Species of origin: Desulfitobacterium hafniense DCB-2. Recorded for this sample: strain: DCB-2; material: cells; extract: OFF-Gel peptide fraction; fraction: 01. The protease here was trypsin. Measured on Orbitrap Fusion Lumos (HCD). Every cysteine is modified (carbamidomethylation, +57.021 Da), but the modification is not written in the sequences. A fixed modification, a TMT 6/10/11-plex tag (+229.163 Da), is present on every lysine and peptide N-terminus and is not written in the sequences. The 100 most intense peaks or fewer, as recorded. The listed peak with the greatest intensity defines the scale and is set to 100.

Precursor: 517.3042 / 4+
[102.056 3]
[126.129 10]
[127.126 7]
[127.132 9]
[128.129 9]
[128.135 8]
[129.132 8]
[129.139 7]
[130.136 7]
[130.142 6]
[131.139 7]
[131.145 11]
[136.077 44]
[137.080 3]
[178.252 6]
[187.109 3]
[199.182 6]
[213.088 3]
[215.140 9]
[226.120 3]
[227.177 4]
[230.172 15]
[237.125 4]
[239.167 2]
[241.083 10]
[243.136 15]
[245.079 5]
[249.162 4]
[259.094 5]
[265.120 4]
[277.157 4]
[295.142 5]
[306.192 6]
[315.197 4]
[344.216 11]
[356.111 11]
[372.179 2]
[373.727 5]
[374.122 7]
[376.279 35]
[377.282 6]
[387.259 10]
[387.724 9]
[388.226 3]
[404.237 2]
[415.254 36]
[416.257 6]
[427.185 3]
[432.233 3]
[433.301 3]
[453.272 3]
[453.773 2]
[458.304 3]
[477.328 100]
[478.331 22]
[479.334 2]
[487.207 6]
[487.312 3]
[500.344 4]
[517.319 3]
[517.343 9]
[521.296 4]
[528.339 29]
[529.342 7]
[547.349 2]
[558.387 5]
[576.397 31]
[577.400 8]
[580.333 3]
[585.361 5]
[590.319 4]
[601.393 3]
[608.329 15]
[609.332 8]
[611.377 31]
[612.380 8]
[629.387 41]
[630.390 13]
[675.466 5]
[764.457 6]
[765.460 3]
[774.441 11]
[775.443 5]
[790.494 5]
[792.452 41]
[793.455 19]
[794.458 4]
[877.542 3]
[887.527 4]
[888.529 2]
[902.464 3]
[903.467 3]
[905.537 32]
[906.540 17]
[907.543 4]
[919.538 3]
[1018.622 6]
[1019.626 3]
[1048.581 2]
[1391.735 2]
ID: NALTYLLEEDVVTK
Certainty: 99%
Other contenders: nothing close
Mods: only the fixed ones; Elemental formula: C88[13C]8H158N18[15N]2O29; Explained intensity: 87%; Bond coverage: 13 of 13; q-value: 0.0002; Measured neutral mass: 2065.188 Da; Residues the ladder does not order: none
Annotated peaks:
  102.06 imm E
  126.13 tag reporter
  127.13 tag reporter
  127.13 tag reporter
  128.13 tag reporter
  128.14 tag reporter
  129.13 tag reporter
  129.14 tag reporter
  130.14 tag reporter
  130.14 tag reporter
  131.14 tag reporter
  131.15 tag reporter
  136.08 imm Y
  137.08 imm Y iso1
  199.18 internal-LL-CO
  215.14 internal-LT
  227.18 internal-LL
  230.17 tag ion
  237.13 internal-TY-CO
  239.17 y2(2+)
  241.08 internal-EE-H2O
  243.14 internal-LE
  245.08 internal-ED
  249.16 internal-YL-CO
  259.09 internal-EE
  265.12 internal-TY
  277.16 internal-YL
  344.22 b1
  356.11 internal-EED-H2O
  372.18 internal-LEE
  374.12 internal-EED
  376.28 y1
  377.28 y1 iso1
  387.26 a2
  415.25 b2
  416.26 b2 iso1
  477.33 y2
  478.33 y2 iso1
  479.33 y2 iso2
  487.21 internal-LEED
  500.34 a3
  528.34 b3
  529.34 b3 iso1
  558.39 y3-H2O
  576.40 y3
  577.40 y3 iso1
  601.39 a4
  611.38 b4-H2O
  612.38 b4-H2O iso1
  629.39 b4
  630.39 b4 iso1
  675.47 y4
  764.46 a5
  765.46 a5 iso1
  774.44 b5-H2O
  775.44 b5-H2O iso1
  790.49 y5
  792.45 b5
  793.46 b5 iso1
  794.46 b5 iso2
  877.54 a6
  887.53 b6-H2O
  888.53 b6-H2O iso1
  905.54 b6
  906.54 b6 iso1
  907.54 b6 iso2
  919.54 y6
  1018.62 b7
  1019.63 b7 iso1
  1048.58 y7
  1391.74 b10